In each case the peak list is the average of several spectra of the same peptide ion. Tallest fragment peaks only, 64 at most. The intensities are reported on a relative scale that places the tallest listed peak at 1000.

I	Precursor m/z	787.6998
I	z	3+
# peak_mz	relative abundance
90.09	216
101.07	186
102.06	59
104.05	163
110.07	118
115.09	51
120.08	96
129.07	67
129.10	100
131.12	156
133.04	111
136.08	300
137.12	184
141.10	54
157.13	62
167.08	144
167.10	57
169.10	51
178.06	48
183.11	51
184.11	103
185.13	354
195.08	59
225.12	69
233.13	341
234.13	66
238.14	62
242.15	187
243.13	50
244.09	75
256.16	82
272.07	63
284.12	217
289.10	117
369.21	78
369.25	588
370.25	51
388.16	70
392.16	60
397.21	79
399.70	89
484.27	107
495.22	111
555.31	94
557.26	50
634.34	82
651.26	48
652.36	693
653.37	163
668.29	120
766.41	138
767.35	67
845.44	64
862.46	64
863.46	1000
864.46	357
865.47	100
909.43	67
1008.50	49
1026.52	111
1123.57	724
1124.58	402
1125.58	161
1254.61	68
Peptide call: LQK[+58.0055]NEC[+58.0055]QVMPYPNPADIAR[+58.0055] (90%)
Modified residues: carboxymethylation on K3, carboxymethylation on C6 and carboxymethylation on R19; Formula: C100H157N27O35S2; Monoisotopic mass: 2360.0777 Da; Bond coverage: 2 of 18; Stretches of unproven order: L1-Q2, K3-A18
Ion assignments: 233.13 -> y1, 136.08 -> immonium Y, 242.15 -> b2, 104.05 -> immonium M, 225.12 -> b2-17

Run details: The biological source of the sample is Escherichia coli. Fragmentation technique: HCD. Low-resolution MS/MS; allow 0.5 m/z on fragment masses.